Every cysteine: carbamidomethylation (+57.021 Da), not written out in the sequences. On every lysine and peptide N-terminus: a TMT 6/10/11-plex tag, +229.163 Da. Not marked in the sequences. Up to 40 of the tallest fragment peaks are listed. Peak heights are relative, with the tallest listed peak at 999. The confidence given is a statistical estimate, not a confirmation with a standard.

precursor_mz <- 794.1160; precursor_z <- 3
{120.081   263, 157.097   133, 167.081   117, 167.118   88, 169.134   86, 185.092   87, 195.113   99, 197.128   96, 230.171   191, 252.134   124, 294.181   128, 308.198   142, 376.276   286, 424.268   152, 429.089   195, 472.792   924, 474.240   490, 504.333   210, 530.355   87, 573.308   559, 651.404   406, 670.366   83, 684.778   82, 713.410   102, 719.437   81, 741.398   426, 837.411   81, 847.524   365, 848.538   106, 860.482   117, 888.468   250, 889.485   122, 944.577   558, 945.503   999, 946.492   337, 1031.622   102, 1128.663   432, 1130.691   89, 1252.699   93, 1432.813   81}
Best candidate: EDVPAFGPPLPSPPVFQK - 0.99
Modified residues: only the fixed ones; Formula: C108[13C]8H176N22[15N]2O29; Calculated mass: 2379.3244 Da; Cleavages seen: 11 of 17; Residues the ladder does not order: E1-D2, G7-L10, P11-S12, P14-V15
Assigned peaks: immonium F 120.08, int(PS-CO) 157.10, int(PS-H2O) 167.08, int(PP-CO) 167.12, int(VP-CO) 169.13, int(PS) 185.09, int(PP) 195.11, int(VP) 197.13, intact tag 230.17, int(GPP) 252.13, int(PPV) 294.18, int(PPL) 308.20, y1+ 376.28, y5++ 424.27, y6++ 472.79, b2+ 474.24, y2+ 504.33, b3+ 573.31, y3+ 651.40, b4+ 670.37, b5+ 741.40, y5+ 847.52, b6+ 888.47, y6+ 944.58, y8+ 1128.66

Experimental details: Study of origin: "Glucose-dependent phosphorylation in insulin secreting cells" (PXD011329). Sample source (organism): Rattus norvegicus. The sample: strain: INS-1E; material: cell lysate; medium: Krebs-Ringer bicarbonate HEPES buffer; multiplexed conditions: high glucose 16.7 mM and low glucose 2.5 mM at 5, 30 and 60 min. The protease used was trypsin. Measurements were performed with LTQ Orbitrap Elite as the instrument.